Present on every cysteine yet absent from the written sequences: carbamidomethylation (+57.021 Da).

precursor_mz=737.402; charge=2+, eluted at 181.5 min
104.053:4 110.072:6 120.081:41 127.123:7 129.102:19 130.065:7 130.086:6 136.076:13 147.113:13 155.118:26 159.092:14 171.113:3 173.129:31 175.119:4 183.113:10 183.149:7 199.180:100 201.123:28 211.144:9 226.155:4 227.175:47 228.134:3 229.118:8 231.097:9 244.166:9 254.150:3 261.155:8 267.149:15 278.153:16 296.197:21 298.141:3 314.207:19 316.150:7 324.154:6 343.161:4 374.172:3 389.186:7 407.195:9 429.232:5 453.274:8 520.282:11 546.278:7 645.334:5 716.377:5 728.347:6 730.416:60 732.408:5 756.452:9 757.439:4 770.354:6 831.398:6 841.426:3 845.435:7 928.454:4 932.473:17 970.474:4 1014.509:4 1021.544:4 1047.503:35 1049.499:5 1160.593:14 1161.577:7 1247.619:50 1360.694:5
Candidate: ILSLDSDPLLEMK (0.99)
PTMs: none
Matched intensity: 69%
Backbone bonds with an ion: 12 of 12
Protein's organism: Homo sapiens
Residues whose order the peaks leave open: none
Assignments:
104.053 4 imm(M)
110.072 6 ?
120.081 41 ?
127.123 7 ?
129.102 19 y1-H2O
130.065 7 ?
130.086 6 y1-NH3
136.076 13 ?
147.113 13 y1
155.118 26 ?
159.092 14 ?
171.113 3 ?
173.129 31 internal LS-CO
175.119 4 ?
183.113 10 internal LS-H2O
183.149 7 internal PL-CO
199.180 100 a2
201.123 28 internal LS
211.144 9 internal PL
226.155 4 ?
227.175 47 b2
228.134 3 ?
229.118 8 internal LD
231.097 9 ?
244.166 9 ?
254.150 3 ?
261.155 8 ?
267.149 15 ?
278.153 16 y2
296.197 21 b3-H2O
298.141 3 internal SLD-H2O
314.207 19 b3
316.150 7 internal SLD
324.154 6 ?
343.161 4 ?
374.172 3 internal LEM
389.186 7 y3-H2O
407.195 9 y3
429.232 5 internal LSLD
453.274 8 internal PLLE
520.282 11 y4
546.278 7 ?
645.334 5 ?
716.377 5 ?
728.347 6 ?
730.416 60 y6
732.408 5 ?
756.452 9 ?
757.439 4 ?
770.354 6 ?
831.398 6 ?
841.426 3 b8
845.435 7 y7
928.454 4 ?
932.473 17 y8
970.474 4 ?
1014.509 4 ?
1021.544 4 ?
1047.503 35 y9
1049.499 5 ?
1160.593 14 y10
1161.577 7 ?
1247.619 50 y11
1360.694 5 y12

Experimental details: Sample: Homo sapiens. Recorded for this sample: material: peripheral blood mononuclear cell nuclear extract; treatment: none (nuclear proteome); extract: nuclear extract, FASP digest; method: label-free, SAX fractionation; fraction: SAX pH 3. MS/MS fragmentation: HCD.